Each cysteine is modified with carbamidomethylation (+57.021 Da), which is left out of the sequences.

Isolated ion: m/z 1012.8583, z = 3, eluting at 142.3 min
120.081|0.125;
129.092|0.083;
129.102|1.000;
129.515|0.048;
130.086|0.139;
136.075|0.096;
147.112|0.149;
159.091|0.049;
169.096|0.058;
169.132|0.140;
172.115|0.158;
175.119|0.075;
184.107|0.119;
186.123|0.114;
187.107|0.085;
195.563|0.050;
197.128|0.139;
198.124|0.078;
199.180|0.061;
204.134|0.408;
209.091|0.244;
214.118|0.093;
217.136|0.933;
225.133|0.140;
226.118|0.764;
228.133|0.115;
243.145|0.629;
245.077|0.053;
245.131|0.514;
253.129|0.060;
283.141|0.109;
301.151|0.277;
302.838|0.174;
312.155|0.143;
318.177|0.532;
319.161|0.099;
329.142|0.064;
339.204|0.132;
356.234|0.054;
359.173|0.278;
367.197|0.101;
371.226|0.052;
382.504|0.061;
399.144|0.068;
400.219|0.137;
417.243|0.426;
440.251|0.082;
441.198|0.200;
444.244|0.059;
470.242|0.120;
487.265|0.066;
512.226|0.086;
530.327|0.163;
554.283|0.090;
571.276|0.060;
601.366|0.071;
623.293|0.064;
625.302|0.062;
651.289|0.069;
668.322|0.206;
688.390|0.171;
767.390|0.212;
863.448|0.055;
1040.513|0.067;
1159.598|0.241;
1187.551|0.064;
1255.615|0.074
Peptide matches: {"MLNKPVDELNVITCHLGNGGSVSAIVNGK": "90%"}
Modified residues: only the fixed ones
Calculated mass: 3035.5532 Da
Mass error: -0.1 ppm
Backbone bonds with an ion: 11 of 28
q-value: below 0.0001
Protein's organism: Proteus mirabilis
Observed mass: 3035.553 Da
Ion assignments: y1-H2O = 129.102, y1-NH3 = 130.086, y1 = 147.112, internal-PV-CO = 169.132, y2-H2O = 186.123, y2-NH3 = 187.107, internal-PV = 197.128, y2 = 204.134, internal-NV = 214.118, a2 = 217.136, internal-LN = 228.133, internal-NK = 243.145, internal-DE = 245.077, b2 = 245.131, y3-NH3 = 301.151, internal-PVD = 312.155, y3 = 318.177, b3 = 359.173, internal-VSAI = 371.226, internal-TCH = 399.144, y4-NH3 = 400.219, y4 = 417.243, internal-KPVD = 440.251, internal-PVDE = 441.198, b4-NH3 = 470.242, b4 = 487.265, internal-ITCH = 512.226, y5 = 530.327, internal-PVDEL = 554.283, y6 = 601.366, internal-PVDELN = 668.322, y7 = 688.390, y13 = 1159.598

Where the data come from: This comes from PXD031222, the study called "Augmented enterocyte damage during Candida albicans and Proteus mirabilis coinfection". Organisms in this study: Candida albicans and Proteus mirabilis HI4320. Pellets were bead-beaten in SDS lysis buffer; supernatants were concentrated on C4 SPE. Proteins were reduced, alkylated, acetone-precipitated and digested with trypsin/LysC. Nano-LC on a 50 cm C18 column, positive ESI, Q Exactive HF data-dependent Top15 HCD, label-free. The enzyme used for digestion was trypsin. Instrument | Q Exactive HF.